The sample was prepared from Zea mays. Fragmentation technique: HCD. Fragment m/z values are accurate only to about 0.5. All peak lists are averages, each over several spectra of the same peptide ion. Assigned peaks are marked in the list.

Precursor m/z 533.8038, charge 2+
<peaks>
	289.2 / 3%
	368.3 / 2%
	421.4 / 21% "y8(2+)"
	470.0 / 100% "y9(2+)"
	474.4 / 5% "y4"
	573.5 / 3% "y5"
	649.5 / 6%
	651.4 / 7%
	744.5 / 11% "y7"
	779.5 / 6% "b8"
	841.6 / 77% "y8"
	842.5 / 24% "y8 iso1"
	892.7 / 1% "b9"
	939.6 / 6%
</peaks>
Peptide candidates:
- KPPGNVGEIR, probability 99%
Modifications: none
Share of listed intensity explained: 91%